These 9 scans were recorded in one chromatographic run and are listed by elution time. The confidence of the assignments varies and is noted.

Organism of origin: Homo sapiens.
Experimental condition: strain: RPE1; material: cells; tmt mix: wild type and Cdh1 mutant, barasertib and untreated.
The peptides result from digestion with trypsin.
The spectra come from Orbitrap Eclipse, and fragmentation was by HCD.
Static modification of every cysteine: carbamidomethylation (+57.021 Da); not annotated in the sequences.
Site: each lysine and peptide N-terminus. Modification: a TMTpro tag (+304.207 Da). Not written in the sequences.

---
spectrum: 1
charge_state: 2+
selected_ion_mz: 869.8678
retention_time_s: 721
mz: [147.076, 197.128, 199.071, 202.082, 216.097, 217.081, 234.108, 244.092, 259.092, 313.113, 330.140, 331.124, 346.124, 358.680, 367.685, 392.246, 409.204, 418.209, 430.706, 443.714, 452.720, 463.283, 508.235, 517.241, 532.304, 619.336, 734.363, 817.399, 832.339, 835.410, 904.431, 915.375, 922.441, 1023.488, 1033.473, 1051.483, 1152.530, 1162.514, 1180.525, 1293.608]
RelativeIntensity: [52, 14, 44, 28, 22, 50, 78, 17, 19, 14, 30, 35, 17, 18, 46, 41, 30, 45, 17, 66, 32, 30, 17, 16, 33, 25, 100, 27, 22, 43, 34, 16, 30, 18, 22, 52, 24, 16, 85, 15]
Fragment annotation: 147.076 y1, 234.108 y2, 392.246 b1, 463.283 b2, 832.339 b5, 216.097 y2-H2O, 217.081 y2-NH3, 330.140 y3-H2O, 331.124 y3-NH3, 532.304 b3-H3PO4, 619.336 b4-H3PO4, 734.363 b5-H3PO4, 835.410 b6-H3PO4, 915.375 b6-H2O, 922.441 b7-H3PO4, 1051.483 b8-H3PO4, 1180.525 b9-H3PO4, 1293.608 b10-H3PO4, 202.082 int NS, 259.092 int EE, 346.124 int SEE
Peptide call: SAS[Phospho]SDTSEELNSQ, probability 75%; alternatively SASS[Phospho]DTSEELNSQ, probability 20%

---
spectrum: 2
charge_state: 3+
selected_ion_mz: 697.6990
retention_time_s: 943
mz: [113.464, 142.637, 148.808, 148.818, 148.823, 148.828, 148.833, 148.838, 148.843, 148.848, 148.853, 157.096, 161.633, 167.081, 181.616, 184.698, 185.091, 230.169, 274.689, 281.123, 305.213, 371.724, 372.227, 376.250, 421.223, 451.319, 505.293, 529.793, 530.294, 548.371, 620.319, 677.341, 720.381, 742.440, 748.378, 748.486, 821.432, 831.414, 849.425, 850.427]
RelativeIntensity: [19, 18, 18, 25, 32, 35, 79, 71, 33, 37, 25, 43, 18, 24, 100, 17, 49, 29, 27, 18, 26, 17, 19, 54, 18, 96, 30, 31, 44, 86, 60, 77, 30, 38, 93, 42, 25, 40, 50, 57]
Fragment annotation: 451.319 y1, 548.371 y2, 274.689 y2²⁺, 529.793 y7²⁺, 376.250 b1, 505.293 b2, 620.319 b3, 677.341 b4, 748.378 b5, 849.425 b6, 831.414 b6-H2O, 720.381 a5, 821.432 a6, 281.123 int PS[Dehydrated]N, 305.213 intact tag
Peptide call: AEDGATPSPS[Dehydrated]NETPK, probability 40%; alternatively AEDGATPSPSNET[Dehydrated]PK, probability 35%; alternatively AEDGATPSPSNE[Dehydrated]TPK, probability 15%

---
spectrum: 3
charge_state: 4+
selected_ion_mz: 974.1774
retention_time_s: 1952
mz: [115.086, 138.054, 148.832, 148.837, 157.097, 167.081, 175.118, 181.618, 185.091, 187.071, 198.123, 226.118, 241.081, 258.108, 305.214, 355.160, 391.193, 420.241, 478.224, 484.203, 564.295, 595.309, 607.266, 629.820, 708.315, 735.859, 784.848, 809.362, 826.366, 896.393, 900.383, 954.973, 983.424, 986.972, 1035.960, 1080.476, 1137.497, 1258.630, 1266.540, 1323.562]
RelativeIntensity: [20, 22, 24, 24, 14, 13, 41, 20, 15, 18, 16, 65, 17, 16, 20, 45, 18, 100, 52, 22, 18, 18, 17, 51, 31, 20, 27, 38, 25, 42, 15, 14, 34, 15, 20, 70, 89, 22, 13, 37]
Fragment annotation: 175.118 y1, 391.193 y3, 478.224 y4, 607.266 y5, 708.315 y6, 809.362 y7, 896.393 y8, 983.424 y9, 1080.476 y10, 1137.497 y11, 1266.540 y12, 1323.562 y13, 420.241 b1, 784.848 b12²⁺, 1258.630 b10-H3PO4, 629.820 b10-H3PO4²⁺, 735.859 b12-H3PO4²⁺, 826.366 b13-H2O²⁺, 1035.960 b17-NH3²⁺, 157.097 int PS-CO, 167.081 int PS-H2O, 185.091 int PS, 187.071 int EG, 198.123 int PQ-CO, 226.118 int PQ, 258.108 int QE, 355.160 int PQE, 484.203 int PQEE, 305.214 intact tag
Peptide call: N[Deamidated]GS[Phospho]PSLGRDSPDTM[Oxidation]LASPQEEGEGPSSTTESSER, probability 90%
Mass error: +1.3 ppm; Bond coverage: 14 of 33

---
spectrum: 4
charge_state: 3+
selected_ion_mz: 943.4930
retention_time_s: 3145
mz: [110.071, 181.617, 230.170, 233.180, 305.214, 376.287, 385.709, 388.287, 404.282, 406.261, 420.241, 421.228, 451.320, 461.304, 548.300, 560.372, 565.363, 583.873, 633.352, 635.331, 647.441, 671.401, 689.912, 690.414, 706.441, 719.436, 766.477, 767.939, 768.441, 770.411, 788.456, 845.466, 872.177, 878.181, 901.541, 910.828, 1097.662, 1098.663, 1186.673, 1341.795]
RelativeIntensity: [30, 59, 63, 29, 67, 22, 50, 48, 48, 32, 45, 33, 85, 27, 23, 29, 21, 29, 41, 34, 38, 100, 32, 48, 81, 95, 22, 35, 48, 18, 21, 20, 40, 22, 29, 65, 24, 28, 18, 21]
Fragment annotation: 451.320 y1, 565.363 y2, 719.436 y4, 404.282 b1, 461.304 b2, 560.372 b3, 583.873 b6²⁺, 689.912 b8²⁺, 788.456 y5-H3PO4, 901.541 y6-H3PO4, 1097.662 y8-H3PO4, 767.939 b10-H3PO4²⁺, 376.287 a1, 706.441 int VSSK, 305.214 intact tag, 690.414 b8²⁺ 13C, 768.441 b10-H3PO4²⁺ 13C, 1098.663 y8-H3PO4 13C
Peptide call: VGVSSKPDSS[Phospho]PVLS[Phospho]PGNK at M+1, probability 65%; alternatively VGVSSKPDS[Phospho]SPVLS[Phospho]PGNK at M+1, probability 10%

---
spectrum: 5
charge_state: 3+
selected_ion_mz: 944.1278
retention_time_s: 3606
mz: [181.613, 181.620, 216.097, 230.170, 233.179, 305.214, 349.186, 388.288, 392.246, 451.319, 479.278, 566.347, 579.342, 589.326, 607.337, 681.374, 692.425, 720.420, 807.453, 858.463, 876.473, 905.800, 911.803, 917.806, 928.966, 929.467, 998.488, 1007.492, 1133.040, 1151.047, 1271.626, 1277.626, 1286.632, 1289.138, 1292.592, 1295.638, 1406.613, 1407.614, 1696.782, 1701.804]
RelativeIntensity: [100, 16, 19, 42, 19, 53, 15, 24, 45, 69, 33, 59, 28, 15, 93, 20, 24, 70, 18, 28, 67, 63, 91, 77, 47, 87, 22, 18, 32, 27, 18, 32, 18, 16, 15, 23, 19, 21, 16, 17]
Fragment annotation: 451.319 y1, 566.347 y2, 681.374 y3, 928.966 y13²⁺, 392.246 b1, 479.278 b2, 607.337 b3, 720.420 b4, 807.453 b5, 589.326 b3-H2O, 876.473 b6-H3PO4, 579.342 a3, 692.425 a4, 305.214 intact tag, 929.467 y13²⁺ 13C
Peptide call: SSQLSS[Phospho]PGFCNTFRPVDDK, probability 98%
Mass error: -1.3 ppm; Bond coverage: 9 of 18

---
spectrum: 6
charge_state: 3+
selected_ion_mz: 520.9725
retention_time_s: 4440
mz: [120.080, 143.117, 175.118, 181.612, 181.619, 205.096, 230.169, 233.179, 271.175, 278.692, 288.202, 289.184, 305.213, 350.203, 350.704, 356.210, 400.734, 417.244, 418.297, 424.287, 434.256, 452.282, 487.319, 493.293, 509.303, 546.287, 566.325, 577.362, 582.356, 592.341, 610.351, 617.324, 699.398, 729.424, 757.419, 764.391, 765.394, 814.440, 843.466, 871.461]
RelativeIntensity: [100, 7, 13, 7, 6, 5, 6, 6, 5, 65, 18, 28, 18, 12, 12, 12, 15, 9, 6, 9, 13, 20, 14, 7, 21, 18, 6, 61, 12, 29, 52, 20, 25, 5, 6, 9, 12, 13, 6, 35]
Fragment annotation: 577.362 y3, 289.184 y3²⁺, 452.282 b1, 509.303 b2, 610.351 b3, 757.419 b4, 814.440 b5, 871.461 b6, 592.341 b3-H2O, 424.287 a1, 582.356 a3, 729.424 a4, 843.466 a6, 205.096 int FG, 120.080 F immonium, 305.213 intact tag
Peptide call: FGTFGGLGS[Dehydrated]K, probability 90%
Mass error: -0.0 ppm; Bond coverage: 7 of 9

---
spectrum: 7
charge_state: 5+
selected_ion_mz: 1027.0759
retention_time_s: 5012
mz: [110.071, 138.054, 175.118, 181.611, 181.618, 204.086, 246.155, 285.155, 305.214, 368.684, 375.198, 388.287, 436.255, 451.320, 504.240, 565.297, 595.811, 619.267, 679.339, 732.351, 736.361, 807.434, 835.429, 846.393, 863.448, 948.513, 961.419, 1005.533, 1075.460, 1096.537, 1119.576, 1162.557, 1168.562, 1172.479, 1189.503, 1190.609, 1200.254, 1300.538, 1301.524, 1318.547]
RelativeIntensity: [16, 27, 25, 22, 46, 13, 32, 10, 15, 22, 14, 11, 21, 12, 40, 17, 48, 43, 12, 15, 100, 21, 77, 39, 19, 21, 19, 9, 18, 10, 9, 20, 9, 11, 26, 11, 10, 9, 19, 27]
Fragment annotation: 175.118 y1, 246.155 y2, 375.198 y3, 504.240 y4, 619.267 y5, 732.351 y6, 846.393 y7, 961.419 y8, 1075.460 y9, 1189.503 y10, 1318.547 y11, 436.255 b1, 565.297 b2, 679.339 b3, 736.361 b4, 835.429 b5, 948.513 b6, 1005.533 b7, 1119.576 b8, 1190.609 b9, 863.448 b14²⁺, 1172.479 y10-NH3, 1300.538 y11-H2O, 1301.524 y11-NH3, 1162.557 b19-NH3²⁺, 807.434 a5, 285.155 int LGN, 110.071 H immonium, 305.214 intact tag
Peptide call: MENGVLGNALEGVHVEEEEGEKTEDES[Phospho]LVENNDNIDEEAR at M+1, probability 70%; alternatively MENGVLGNALEGVHVEEEEGEKT[Phospho]EDESLVENNDNIDEEAR at M+1, probability 30%

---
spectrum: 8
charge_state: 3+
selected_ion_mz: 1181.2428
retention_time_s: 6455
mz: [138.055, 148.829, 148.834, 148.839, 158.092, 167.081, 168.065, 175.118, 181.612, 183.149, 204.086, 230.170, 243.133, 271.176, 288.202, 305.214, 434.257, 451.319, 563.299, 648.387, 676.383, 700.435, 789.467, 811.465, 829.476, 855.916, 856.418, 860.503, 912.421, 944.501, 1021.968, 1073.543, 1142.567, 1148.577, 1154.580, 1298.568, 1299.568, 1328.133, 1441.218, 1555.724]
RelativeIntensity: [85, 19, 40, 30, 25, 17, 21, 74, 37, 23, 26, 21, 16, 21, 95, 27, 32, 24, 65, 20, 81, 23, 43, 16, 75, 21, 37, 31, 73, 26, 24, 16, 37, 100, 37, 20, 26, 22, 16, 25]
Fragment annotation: 175.118 y1, 288.202 y2, 700.435 y6, 829.476 y7, 944.501 y8, 1073.543 y9, 434.257 b1, 563.299 b2, 676.383 b3, 789.467 b4, 860.503 b5, 158.092 y1-NH3, 271.176 y2-NH3, 811.465 y7-H2O, 1142.567 y10-H3PO4, 855.916 y15-H3PO4²⁺, 648.387 a3, 243.133 int EL, 305.214 intact tag, 856.418 y15-H3PO4²⁺ 13C
Peptide call: EELIAQGLLESEDRPAEDS[Phospho]EDEVLAELR at M+2, probability 90%
Bond coverage: 11 of 27

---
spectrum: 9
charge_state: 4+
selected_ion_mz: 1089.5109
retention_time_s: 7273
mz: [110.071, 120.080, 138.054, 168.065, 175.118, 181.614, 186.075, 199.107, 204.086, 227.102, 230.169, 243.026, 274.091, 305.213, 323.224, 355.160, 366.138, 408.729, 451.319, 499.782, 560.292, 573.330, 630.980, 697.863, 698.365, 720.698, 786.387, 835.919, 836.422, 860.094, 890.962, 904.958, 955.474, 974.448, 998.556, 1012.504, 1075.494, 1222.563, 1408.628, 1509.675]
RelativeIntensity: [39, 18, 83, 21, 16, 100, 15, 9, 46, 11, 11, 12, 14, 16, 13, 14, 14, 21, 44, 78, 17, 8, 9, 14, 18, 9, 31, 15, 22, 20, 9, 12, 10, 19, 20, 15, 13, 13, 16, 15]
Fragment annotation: 175.118 y1, 560.292 y4, 786.387 y6, 974.448 y8, 1075.494 y9, 1222.563 y10, 1408.628 y12, 1509.675 y13, 408.729 b4²⁺, 573.330 b2-NH3, 998.556 b6-H3PO4, 499.782 b6-H3PO4²⁺, 697.863 b10-H3PO4²⁺, 835.919 b12-H3PO4²⁺, 355.160 int PEQ, 110.071 H immonium, 120.080 F immonium, 305.213 intact tag, 698.365 b10-H3PO4²⁺ 13C, 836.422 b12-H3PO4²⁺ 13C
Peptide call: ERPEIS[Phospho]PPSDFEHTIHVGFDAVTGEFTGMPEQWAR at M+1, probability 90%
Bond coverage: 9 of 34